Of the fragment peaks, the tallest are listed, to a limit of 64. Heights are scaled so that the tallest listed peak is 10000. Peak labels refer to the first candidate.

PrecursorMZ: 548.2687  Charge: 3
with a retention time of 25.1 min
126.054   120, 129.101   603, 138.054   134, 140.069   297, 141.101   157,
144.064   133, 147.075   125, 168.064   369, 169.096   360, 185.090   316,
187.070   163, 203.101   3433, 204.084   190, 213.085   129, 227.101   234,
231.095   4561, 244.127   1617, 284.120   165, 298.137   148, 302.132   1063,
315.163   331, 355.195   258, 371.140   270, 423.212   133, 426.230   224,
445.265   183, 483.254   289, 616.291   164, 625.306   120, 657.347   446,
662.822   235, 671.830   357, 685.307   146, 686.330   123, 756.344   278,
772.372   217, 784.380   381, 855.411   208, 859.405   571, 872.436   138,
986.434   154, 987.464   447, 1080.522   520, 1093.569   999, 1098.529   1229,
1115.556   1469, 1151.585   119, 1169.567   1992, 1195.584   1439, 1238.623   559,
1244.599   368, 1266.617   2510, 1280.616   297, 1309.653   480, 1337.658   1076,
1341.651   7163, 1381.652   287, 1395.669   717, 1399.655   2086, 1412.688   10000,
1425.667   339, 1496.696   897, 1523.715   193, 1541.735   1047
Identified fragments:
y2	147.08
y3	244.13
y4	315.16
y7	657.35
y8	772.37
y9	859.41
y10	987.46
y11	1115.56
y12	1244.60
y13	1341.65
y14	1412.69
y15	1541.74
b2	231.10
b3	302.13
b7	784.38
b9	986.43
b13	1399.66
b14	1496.70
y11-NH3	1098.53
y13-NH3++	662.82
y14-NH3	1395.67
y15-H2O	1523.72
b2-H2O	213.09
b3-H2O	284.12
b11-H2O	1195.58
b13-H2O	1381.65
a2	203.10
AP-CO internal	141.10
AP internal	169.10
DA internal	187.07
PE internal	227.10
EAP internal	298.14
PEK internal	355.20
APEK internal	426.23
PEKQ internal	483.25
PEKQSD internal	685.31
Likeliest peptide: TEAPEKQSDVKDAPAG
Conf.: 99%
Mods: none
Bond coverage: 12 of 15
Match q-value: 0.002
Protein: Secreted protein (perm-2, O44145)
Protein positions: 23-38
Taxon: Caenorhabditis elegans
Neutral mass: 1641.784 Da
Residues whose order the peaks leave open: V10-D12, A15-G16

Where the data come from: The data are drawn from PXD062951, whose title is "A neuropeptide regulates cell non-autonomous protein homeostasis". Sample species: Caenorhabditis elegans. Recorded for this sample: material: whole worms (adult hermaphrodites); time: day 2 of adulthood; medium: liquid culture with E. coli OP50; extract: methanol/water/acetic acid peptide extract, delipidated, size-excluded, C18 desalted. Data were acquired on peptides that had not been treated with a protease. The spectra were recorded on Q Exactive.